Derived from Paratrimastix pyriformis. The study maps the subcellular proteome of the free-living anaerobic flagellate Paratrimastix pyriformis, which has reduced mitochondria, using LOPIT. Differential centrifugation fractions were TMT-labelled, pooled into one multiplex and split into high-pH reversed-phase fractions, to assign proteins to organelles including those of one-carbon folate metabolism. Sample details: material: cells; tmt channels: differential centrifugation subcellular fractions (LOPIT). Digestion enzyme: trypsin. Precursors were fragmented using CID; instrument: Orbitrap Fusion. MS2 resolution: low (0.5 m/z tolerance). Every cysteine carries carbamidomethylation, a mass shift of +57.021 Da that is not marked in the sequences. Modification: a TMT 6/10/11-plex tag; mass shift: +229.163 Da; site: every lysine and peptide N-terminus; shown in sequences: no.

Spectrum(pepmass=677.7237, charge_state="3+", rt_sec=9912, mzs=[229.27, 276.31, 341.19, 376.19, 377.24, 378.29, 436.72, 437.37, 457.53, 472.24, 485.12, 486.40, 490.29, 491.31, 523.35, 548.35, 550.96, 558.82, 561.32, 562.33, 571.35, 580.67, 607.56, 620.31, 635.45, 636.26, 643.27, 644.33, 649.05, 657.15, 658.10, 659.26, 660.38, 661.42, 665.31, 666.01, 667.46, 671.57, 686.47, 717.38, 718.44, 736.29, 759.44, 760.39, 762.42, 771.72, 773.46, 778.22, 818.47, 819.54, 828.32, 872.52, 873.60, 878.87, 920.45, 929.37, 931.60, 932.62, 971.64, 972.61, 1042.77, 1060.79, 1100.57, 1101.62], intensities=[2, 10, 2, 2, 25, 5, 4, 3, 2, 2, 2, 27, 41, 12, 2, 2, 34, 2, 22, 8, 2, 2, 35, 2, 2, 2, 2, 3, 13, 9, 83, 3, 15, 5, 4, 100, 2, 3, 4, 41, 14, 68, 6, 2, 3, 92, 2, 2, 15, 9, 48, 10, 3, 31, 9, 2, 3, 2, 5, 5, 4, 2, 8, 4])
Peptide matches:
  ETLADIVELTGVAITTR (99%)
Precursor error: +1.5 ppm
Bonds covered: 12 of 16
Source protein: RNA helicase (PAPYR_739, A0ABQ8UYT1)
Residues: 1043-1059
Precursor neutral mass: 2030.149 Da
Cleavage: one end was not made by the enzyme
Identified fragments:
mz,ion
276.31,y2
377.24,y3
490.29,y4
561.32,y5
660.38,y6
717.38,y7
818.47,y8
931.60,y9
644.33,b4
759.44,b5
872.52,b6
971.64,b7
486.40,b7^2+
1100.57,b8
550.96,b8^2+
607.56,b9^2+
658.10,b10^2+
686.47,b11^2+
736.29,b12^2+
771.72,b13^2+
828.32,b14^2+
878.87,b15^2+
472.24,y4-H2O
643.27,y6-NH3
571.35,y11-H2O^2+
649.05,b10-H2O^2+
762.42,b13-H2O^2+
378.29,y3 iso1
491.31,y4 iso1
562.33,y5 iso1
661.42,y6 iso1
718.44,y7 iso1
760.39,b5 iso1
819.54,y8 iso1
873.60,b6 iso1
932.62,y9 iso1
1101.62,b8 iso1